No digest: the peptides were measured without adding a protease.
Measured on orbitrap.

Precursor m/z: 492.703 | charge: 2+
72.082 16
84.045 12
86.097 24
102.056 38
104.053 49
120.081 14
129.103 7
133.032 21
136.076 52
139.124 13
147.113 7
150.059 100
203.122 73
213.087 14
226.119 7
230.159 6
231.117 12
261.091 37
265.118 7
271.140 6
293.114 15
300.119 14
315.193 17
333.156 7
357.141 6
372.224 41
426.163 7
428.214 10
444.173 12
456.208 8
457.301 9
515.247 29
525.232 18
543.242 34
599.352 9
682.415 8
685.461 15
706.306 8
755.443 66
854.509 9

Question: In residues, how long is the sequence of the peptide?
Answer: The peptide has 9 residues.

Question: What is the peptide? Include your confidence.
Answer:
- SPDSGVYEM (0.99)

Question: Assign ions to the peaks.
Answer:
150.059  y1
136.076  imm. Y
104.053  imm. M
102.056  imm. E
261.091  y2-H2O
543.242  b6
515.247  a6
525.232  b6-H2O
72.082  imm. V
293.114  int YE
213.087  int PD
300.119  b3
84.045  imm. E-H2O
444.173  b5
706.306  b7
456.208  int PDSGV
426.163  b5-H2O
265.118  int YE-CO
357.141  int PDSG
Probable co-eluting peptide: MVGVNLPQK, charge 2, m/z 493.28; its peaks: y1 147.113, b2 231.117, y3 372.224, y5 599.352, y7 755.443, y8 854.509